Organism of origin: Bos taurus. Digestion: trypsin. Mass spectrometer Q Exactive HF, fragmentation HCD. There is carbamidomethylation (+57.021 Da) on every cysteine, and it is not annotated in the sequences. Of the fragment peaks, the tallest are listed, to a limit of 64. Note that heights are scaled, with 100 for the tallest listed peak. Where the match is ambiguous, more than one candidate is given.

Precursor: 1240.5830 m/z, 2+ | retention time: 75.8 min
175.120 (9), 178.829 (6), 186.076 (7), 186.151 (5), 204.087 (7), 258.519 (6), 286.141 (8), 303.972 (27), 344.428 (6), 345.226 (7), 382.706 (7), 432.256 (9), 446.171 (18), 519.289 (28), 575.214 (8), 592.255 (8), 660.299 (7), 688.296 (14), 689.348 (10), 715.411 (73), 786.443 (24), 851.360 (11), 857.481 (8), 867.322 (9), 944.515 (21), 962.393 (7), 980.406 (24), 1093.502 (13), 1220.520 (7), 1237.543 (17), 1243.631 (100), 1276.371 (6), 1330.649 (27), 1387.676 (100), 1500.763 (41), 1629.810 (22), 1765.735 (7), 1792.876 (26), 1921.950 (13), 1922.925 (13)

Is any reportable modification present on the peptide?
No reportable modification.

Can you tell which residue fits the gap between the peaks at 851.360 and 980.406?
A difference of 129.046 is observed; it matches glutamate (E), residue mass 129.043.

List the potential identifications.
LCDGLEYEIGSPSDSAAPVSSGLR
Confidence: 99%

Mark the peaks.
175.120 y(1) | 345.226 y(3) | 432.256 y(4) | 519.289 y(5) | 715.411 y(7) | 786.443 y(8) | 857.481 y(9) | 944.515 y(10) | 1243.631 y(13) | 1330.649 y(14) | 1387.676 y(15) | 1500.763 y(16) | 1629.810 y(17) | 1792.876 y(18) | 446.171 b(4) | 688.296 b(6) | 851.360 b(7) | 980.406 b(8) | 1093.502 b(9) | 1237.543 b(11) | 1765.735 b(17) | 962.393 b(8)-H2O | 660.299 a(6) | 286.141 int(DGL)

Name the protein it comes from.
Ankyrin 2 (ANK2, A0AAA9T728), residues 2819 to 2842.

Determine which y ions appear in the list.
y1, y3, y4, y5, y7, y8, y9, y10, y13, y14, y15, y16, y17 and y18.